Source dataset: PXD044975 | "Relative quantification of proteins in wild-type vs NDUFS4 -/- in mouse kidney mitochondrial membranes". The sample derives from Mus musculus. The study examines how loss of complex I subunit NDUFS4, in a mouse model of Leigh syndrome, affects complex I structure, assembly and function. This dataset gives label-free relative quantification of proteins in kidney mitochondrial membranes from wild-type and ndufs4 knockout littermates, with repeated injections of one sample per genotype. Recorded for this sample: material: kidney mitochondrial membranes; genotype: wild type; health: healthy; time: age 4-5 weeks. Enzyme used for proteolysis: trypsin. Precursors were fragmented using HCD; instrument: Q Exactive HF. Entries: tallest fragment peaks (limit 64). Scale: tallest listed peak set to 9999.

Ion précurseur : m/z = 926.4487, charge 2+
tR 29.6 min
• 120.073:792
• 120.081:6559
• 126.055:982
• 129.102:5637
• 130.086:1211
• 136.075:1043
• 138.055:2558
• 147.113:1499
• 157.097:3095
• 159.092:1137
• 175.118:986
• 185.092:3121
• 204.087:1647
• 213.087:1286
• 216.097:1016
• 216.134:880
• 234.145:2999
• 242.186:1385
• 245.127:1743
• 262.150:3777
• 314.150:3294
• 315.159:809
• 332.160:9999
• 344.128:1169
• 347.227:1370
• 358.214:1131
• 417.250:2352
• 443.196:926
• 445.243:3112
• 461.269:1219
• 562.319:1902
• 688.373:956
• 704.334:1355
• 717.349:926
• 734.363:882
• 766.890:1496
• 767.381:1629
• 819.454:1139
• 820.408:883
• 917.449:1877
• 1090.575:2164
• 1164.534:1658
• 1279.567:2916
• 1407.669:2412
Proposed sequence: SPFLKDGASEEETNLSK - confident, 99%
Chemical formula: C79H126N20O31
Monoisotopic mass: 1850.8898 Da
Share of listed intensity explained: 72%
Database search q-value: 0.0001
From protein: Carboxylesterase 1D (Ces1d, Q8VCT4)
Position in protein: 476-492
Observed mass: 1850.883 Da
Specificity: one end was not made by the enzyme
Marked peaks:
120.081 → Imm-F
129.102 → y1-H2O
130.086 → y1-NH3
147.113 → y1
157.097 → a2
185.092 → b2
216.097 → int. TN
216.134 → y2-H2O
234.145 → y2
242.186 → int. LK
245.127 → int. PF
314.150 → b3-H2O
332.160 → b3
347.227 → y3
358.214 → int. PFL
417.250 → a4
445.243 → b4
461.269 → y4
562.319 → y5
688.373 → b6
704.334 → y13 2+
820.408 → y7
917.449 → precursor-H2O 2+
1164.534 → y11
1279.567 → y12
1407.669 → y13